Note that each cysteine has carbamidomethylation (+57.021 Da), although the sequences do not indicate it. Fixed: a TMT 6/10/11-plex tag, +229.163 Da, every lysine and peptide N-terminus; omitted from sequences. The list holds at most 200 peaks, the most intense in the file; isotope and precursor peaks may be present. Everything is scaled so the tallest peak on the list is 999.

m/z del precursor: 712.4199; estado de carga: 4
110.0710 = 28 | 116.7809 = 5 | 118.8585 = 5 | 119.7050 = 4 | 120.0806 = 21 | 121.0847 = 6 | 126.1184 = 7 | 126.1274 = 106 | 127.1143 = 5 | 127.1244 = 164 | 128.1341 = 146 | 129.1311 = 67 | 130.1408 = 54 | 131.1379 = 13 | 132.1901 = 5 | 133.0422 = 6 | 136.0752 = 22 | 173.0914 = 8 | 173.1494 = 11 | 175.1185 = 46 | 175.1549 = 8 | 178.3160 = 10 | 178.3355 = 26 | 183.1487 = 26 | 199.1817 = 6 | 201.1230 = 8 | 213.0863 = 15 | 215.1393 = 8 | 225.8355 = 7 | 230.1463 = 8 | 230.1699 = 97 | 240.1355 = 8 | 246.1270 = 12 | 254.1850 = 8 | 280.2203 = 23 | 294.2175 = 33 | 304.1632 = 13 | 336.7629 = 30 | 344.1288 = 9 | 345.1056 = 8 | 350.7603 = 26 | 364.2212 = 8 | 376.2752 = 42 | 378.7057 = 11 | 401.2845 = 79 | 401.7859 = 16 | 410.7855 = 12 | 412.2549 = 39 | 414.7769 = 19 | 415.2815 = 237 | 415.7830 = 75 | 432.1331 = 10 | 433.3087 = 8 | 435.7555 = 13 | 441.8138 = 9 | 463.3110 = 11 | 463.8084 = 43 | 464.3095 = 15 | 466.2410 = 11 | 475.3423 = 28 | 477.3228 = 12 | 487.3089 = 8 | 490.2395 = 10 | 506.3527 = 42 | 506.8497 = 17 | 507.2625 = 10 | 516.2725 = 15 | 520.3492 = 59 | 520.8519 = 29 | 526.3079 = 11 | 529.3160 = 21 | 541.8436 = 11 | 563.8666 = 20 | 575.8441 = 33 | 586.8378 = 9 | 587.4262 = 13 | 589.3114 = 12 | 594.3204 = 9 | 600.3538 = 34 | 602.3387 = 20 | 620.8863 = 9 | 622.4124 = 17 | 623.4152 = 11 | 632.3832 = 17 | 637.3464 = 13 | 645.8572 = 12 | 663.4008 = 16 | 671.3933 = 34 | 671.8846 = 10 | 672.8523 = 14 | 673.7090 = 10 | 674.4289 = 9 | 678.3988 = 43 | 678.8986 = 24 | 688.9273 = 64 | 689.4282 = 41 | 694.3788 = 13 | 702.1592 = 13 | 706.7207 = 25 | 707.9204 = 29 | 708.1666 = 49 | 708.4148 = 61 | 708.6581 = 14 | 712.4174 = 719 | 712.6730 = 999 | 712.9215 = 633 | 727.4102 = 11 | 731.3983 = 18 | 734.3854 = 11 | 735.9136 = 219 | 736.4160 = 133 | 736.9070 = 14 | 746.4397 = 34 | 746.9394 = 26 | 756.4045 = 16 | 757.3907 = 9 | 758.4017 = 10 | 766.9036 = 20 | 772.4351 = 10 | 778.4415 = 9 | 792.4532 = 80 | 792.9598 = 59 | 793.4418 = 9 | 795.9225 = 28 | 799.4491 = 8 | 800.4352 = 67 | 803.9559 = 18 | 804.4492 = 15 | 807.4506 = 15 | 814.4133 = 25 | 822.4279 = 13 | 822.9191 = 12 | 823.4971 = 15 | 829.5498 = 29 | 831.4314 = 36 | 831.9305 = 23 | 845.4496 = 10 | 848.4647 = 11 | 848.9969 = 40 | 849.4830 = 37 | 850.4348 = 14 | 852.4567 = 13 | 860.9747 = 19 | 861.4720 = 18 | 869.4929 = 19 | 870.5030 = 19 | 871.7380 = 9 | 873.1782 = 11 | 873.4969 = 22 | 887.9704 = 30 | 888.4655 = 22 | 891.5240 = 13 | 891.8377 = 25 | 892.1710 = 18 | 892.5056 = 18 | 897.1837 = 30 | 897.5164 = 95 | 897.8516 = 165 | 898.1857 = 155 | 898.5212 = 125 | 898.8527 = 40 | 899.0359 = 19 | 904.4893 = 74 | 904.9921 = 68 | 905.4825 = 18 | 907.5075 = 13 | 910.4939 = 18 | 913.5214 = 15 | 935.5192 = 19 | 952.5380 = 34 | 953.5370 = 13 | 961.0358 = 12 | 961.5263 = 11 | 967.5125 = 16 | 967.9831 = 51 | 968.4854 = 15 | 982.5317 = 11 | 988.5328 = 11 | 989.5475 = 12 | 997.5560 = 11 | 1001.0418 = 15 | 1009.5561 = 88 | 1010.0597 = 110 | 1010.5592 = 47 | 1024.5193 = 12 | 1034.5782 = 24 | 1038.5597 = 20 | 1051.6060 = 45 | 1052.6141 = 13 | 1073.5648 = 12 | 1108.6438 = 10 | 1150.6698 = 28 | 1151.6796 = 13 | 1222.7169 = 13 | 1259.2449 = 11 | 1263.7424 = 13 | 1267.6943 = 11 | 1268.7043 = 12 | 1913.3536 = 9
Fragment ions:
y1: 175.1185
y3: 466.2410
y4: 823.4971
y4++: 412.2549
y5: 952.5380
y6: 1051.6060
y6++: 526.3079
y7: 1150.6698
y7++: 575.8441
y8: 1263.7424
y8++: 632.3832
y9++: 688.9273
y10++: 746.4397
y11++: 803.9559
y12++: 860.9747
y13++: 904.4893
y14++: 961.0358
y15++: 1009.5561
b1: 587.4262
b1++: 294.2175
b2++: 350.7603
b3: 829.5498
b3++: 415.2815
b4++: 463.8084
b5++: 520.3492
b6++: 563.8666
b7++: 620.8863
b8++: 678.3988
b9++: 735.9136
b10++: 792.4532
b11++: 848.9969
b17+++: 891.5240
y5-NH3: 935.5192
y6-NH3: 1034.5782
y12-NH3++: 852.4567
y15-NH3++: 1001.0418
b9-NH3++: 727.4102
p-H2O++++: 707.9204
p-NH3++++: 708.1666
p++++: 712.4174
internal-IS: 201.1230
internal-NDD: 345.1056
internal-SNDD: 432.1331
internal-EK: 487.3089
imm. Y: 136.0752
cleaved tag: 230.1699
tag reporter: 126.1184
tag reporter: 126.1274
tag reporter: 127.1244
tag reporter: 128.1341
tag reporter: 129.1311
tag reporter: 130.1408
tag reporter: 131.1379
b3++ 13C: 415.7830
b4++ 13C: 464.3095
b5++ 13C: 520.8519
b8++ 13C: 678.8986
y9++ 13C: 689.4282
p-NH3++++ 13C: 708.4148
p++++ 13C: 712.6730
p++++ 13C2: 712.9215
b9++ 13C: 736.4160
y10++ 13C: 746.9394
b10++ 13C: 792.9598
y12++ 13C: 861.4720
y13++ 13C: 904.9921
y5 13C: 953.5370
y15++ 13C: 1010.0597
y15++ 13C2: 1010.5592
y6 13C: 1052.6141
y7 13C: 1151.6796
Proposed sequence: KLEPISNDDLLVVEKYQR
Estimated probability: 0.99
Close rivals: none found
PTMs: only the fixed ones
Chemical formula: C120[13C]12H219N28[15N]3O37
Theoretical neutral mass: 2845.6522 Da
Matched intensity: 68%
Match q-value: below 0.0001
Order not shown by the fragments: Y16-Q17

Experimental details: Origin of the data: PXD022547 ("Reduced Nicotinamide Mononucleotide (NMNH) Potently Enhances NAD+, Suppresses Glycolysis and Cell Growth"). Source species: Homo sapiens. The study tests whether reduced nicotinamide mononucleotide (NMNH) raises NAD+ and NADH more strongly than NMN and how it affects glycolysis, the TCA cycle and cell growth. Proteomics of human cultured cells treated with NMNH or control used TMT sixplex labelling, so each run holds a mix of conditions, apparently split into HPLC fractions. Recorded for this sample: material: cultured cells. For digestion, trypsin was used. Fragment spectra were generated by HCD and measured on Orbitrap Fusion Lumos.